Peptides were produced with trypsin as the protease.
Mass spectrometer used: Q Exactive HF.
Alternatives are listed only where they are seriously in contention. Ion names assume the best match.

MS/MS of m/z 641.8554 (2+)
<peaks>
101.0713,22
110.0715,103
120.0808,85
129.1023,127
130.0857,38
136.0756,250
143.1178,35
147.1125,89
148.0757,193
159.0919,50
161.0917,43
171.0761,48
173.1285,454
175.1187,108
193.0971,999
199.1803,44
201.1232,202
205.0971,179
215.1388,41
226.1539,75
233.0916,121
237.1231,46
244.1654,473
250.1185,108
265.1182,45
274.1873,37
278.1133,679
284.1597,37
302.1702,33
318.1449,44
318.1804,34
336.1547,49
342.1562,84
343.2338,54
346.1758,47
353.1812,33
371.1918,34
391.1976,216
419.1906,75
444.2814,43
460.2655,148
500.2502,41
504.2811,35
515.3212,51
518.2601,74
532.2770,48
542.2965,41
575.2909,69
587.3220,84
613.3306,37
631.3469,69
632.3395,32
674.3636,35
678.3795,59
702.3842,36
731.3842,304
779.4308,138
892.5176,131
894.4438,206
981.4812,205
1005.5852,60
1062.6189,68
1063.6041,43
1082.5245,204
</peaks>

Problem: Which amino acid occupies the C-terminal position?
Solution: Lysine [K].

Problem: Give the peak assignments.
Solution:
| m/z | ion |
|---|---|
| 147.1125 | y1 |
| 244.1654 | y2 |
| 343.2338 | y3 |
| 444.2814 | y4 |
| 515.3212 | y5 |
| 678.3795 | y6 |
| 779.4308 | y7 |
| 892.5176 | y8 |
| 1062.6189 | y10 |
| 278.1133 | b2 |
| 391.1976 | b3 |
| 504.2811 | b4 |
| 129.1023 | y1-H2O |
| 130.0857 | y1-NH3 |
| 226.1539 | y2-H2O |
| 587.3220 | b5-H2O |
| 193.0971 | a1 |
| 250.1185 | a2 |
| 173.1285 | internal TV-CO |
| 201.1232 | internal TV |
| 215.1388 | internal LT |
| 237.1231 | internal TY-CO |
| 265.1182 | internal TY |
| 318.1449 | internal TYA-H2O |
| 336.1547 | internal TYA |
| 136.0756 | immonium Y |

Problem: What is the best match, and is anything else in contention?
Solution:
1. [Carbamidomethyl]-YGLLTYATVPK [very likely]

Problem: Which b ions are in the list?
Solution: b2, b3 and b4.

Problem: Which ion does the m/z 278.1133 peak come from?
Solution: m/z 278.1133, ion b2, the first 2 residues (YG), charge 1+.